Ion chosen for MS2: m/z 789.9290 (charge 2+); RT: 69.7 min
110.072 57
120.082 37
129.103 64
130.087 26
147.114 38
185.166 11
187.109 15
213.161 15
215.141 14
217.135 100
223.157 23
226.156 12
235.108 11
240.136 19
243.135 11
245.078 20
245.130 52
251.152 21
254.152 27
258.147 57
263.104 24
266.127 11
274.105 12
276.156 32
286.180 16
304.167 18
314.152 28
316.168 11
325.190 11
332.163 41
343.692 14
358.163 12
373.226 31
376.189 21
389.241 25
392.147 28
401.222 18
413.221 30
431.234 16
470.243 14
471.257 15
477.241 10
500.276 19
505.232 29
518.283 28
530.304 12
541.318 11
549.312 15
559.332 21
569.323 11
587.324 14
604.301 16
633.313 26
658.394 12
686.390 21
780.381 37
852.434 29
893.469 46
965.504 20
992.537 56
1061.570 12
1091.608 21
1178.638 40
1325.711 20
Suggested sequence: (+27.99)-KPFSVVLFDEIEK, 40%; else K(+27.99)PFSVVLFDEIEK, 35%
These differ only in where the modification sits.
Neutral mass: 1577.843 Da
Marked peaks, taking the likeliest candidate:
110.072 57 ?
120.082 37 imm. F
129.103 64 a1
130.087 26 y1-NH3
147.114 38 y1
185.166 11 int(VL-CO)
187.109 15 int(SV)
213.161 15 int(VL)
215.141 14 int(EI-CO)
217.135 100 int(PF-CO)
223.157 23 ?
226.156 12 a2
235.108 11 int(FS)
240.136 19 ?
243.135 11 int(EI)
245.078 20 int(DE)
245.130 52 int(PF)
251.152 21 ?
254.152 27 b2
258.147 57 y2-H2O
263.104 24 int(FD)
266.127 11 ?
274.105 12 ?
276.156 32 y2
286.180 16 int(SVV)
304.167 18 ?
314.152 28 int(PFS-H2O)
316.168 11 ?
325.190 11 ?
332.163 41 int(PFS)
343.692 14 ?
358.163 12 int(DEI)
373.226 31 a3
376.189 21 int(LFD)
389.241 25 y3
392.147 28 int(FDE)
401.222 18 b3
413.221 30 ?
431.234 16 int(PFSV)
470.243 14 b4-H2O
471.257 15 ?
477.241 10 ?
500.276 19 y4-H2O
505.232 29 int(LFDE)
518.283 28 y4
530.304 12 int(PFSVV)
541.318 11 ?
549.312 15 ?
559.332 21 ?
569.323 11 ?
587.324 14 b5
604.301 16 ?
633.313 26 y5
658.394 12 a6
686.390 21 b6
780.381 37 y6
852.434 29 ?
893.469 46 y7
965.504 20 ?
992.537 56 y8
1061.570 12 b9
1091.608 21 y9
1178.638 40 y10
1325.711 20 y11

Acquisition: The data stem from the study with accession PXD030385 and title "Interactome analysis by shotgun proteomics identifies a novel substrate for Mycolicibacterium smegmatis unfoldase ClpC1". Sample species: Mycolicibacterium smegmatis MC2 155. Enzymatic digestion was performed using trypsin. The mass spectrometer was Q Exactive.